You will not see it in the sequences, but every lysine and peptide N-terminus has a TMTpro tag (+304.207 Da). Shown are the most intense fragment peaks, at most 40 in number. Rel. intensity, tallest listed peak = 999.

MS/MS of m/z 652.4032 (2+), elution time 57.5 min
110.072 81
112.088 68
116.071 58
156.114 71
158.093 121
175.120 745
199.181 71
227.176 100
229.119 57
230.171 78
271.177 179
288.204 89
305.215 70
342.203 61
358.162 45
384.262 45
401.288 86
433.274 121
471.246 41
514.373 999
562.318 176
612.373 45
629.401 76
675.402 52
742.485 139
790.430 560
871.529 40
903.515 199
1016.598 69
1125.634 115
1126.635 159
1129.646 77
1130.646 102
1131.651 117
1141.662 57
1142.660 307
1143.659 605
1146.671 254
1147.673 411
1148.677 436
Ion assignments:
| m/z | ion |
|---|---|
| 175.120 | y1+ |
| 288.204 | y2+ |
| 401.288 | y3+ |
| 514.373 | y4+ |
| 629.401 | y5+ |
| 742.485 | y6+ |
| 871.529 | y7+ |
| 433.274 | b1+ |
| 562.318 | b2+ |
| 675.402 | b3+ |
| 790.430 | b4+ |
| 903.515 | b5+ |
| 1016.598 | b6+ |
| 158.093 | y1-NH3+ |
| 271.177 | y2-NH3+ |
| 384.262 | y3-NH3+ |
| 612.373 | y5-NH3+ |
| 199.181 | internal-LL-CO |
| 227.176 | internal-LL |
| 229.119 | internal-LD |
| 342.203 | internal-LDL |
| 358.162 | internal-ELD |
| 471.246 | internal-ELDL |
| 112.088 | imm. R-NH3 |
| 305.215 | intact tag |
Sequences that fit:
#1 QELDLLLR	probable, 90%
#2 QELDLILR	outside chance, 5%
These differ only by I and L, which have the same mass.
Molecular formula: C52[13C]7H103N13[15N]2O17; Monoisotopic mass: 1302.7832 Da; Share of listed intensity explained: 59%; Observed mass: 1302.792 Da

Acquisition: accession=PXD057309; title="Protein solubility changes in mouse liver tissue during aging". Organism of origin: Mus musculus. The sample: run type: fraction series; material: liver; fraction: 40. Digestion of the proteins employed trypsin. Fragmentation: HCD; instrument: Orbitrap Exploris 480.